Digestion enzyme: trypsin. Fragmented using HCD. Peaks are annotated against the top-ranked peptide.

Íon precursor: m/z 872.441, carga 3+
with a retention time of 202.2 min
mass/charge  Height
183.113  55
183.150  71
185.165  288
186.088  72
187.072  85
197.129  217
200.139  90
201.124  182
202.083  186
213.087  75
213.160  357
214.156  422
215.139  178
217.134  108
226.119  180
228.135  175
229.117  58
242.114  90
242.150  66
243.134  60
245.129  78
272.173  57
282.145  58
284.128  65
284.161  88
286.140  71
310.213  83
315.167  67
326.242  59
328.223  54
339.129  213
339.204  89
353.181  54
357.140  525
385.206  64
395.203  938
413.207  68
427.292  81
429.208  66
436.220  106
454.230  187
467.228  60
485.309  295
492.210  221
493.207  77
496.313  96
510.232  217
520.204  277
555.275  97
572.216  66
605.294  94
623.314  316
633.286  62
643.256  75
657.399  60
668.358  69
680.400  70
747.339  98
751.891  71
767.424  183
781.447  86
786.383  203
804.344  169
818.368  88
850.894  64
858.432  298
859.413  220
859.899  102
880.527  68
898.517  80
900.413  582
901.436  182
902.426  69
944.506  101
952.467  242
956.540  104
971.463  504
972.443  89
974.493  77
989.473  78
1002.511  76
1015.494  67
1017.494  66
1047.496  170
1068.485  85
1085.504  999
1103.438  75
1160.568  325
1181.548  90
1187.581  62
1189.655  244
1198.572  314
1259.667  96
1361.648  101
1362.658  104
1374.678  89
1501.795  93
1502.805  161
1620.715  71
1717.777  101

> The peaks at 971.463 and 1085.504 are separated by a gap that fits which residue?
Delta = 114.041; match: asparagine (N) (residue mass 114.043).

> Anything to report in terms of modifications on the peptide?
None.

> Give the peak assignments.
- 1085.504: y9
- 395.203: y3
- 900.413: y7
- 357.140: PGSD internal
- 971.463: y8
- 213.160: b2
- 623.314: y5
- 1198.572: y10
- 185.165: a2
- 520.204: PGSDY internal
- 510.232: y4
- 786.383: y6
- 1362.658: y11+i
- 1361.648: y11
- 1717.777: y15
- 496.313: b5-H2O
- 605.294: y5-H2O
- 1181.548: y10-NH3
- 242.114: PGS internal
- 781.447: b8-H2O
- 1068.485: y9-NH3
- 310.213: ILT-H2O internal
- 427.292: b4
- 898.517: b9
- 493.207: y4-NH3
- 1620.715: y14
- 286.140: IDG internal
- 880.527: b9-H2O
- 850.894: y15-NH3^2
- 385.206: IDGV internal
- 633.286: PGSDYI internal
- 326.242: b3
- 328.223: ILT internal

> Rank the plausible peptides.
VILTSIDGVPGSDYINANYIDGYR
Estimated probability: 99%
Next best: none in contention